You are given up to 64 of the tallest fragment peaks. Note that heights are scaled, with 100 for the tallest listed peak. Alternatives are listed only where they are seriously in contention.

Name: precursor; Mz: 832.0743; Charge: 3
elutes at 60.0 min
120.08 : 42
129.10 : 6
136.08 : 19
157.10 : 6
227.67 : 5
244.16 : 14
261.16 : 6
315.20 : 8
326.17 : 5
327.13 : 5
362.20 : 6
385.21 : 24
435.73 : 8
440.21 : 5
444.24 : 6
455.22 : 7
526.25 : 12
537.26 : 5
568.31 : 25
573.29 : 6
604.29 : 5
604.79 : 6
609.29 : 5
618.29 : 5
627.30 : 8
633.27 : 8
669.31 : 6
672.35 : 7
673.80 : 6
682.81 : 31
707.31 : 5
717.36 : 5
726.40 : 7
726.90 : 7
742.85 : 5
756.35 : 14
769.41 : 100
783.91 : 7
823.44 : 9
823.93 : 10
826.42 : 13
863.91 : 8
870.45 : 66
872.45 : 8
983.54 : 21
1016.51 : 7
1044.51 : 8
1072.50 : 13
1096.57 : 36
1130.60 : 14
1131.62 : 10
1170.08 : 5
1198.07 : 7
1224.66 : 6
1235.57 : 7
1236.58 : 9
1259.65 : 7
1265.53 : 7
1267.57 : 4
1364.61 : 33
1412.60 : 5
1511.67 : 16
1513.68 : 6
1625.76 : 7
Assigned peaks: 120.08 immonium F, 129.10 a_2, 136.08 immonium Y, 157.10 b_2, 244.16 y_2, 261.16 FL internal, 315.20 y_3, 326.17 PVE internal, 362.20 FLT internal, 385.21 y_7(2+), 435.73 y_8(2+), 444.24 y_4, 526.25 PVEEA internal, 573.29 y_5, 609.29 b_11-18(2+), 618.29 b_11(2+), 672.35 y_6, 673.80 b_12-18(2+), 682.81 b_12(2+), 717.36 b_7, 756.35 b_13(2+), 769.41 y_7, 870.45 y_8, 983.54 y_9, 1044.51 y_18(2+), 1072.50 b_10, 1130.60 y_10, 1198.07 y_21(2+), 1235.57 b_11, 1236.58 b_11 isotope, 1259.65 y_11, 1364.61 b_12, 1511.67 b_13
Proposed peptide: VGSYGPRPEEYEFLTPVEEAPK [firm]
Bond coverage: 15 of 21 | Precursor neutral mass: 2493.201 Da | Peptide ends: one end was not made by the enzyme | Order not shown by the fragments: S3-Y4, G5-R7, P8-E10, P21-K22

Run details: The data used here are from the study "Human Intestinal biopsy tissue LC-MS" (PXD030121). Species: Homo sapiens. Recorded for this sample: material: colon biopsy tissue; clinical group: severe ulcerative colitis; treatment: none (no infliximab history). Digestion was done with trypsin. Mass spectrometer: Orbitrap Exploris 480. Fragmentation method: HCD.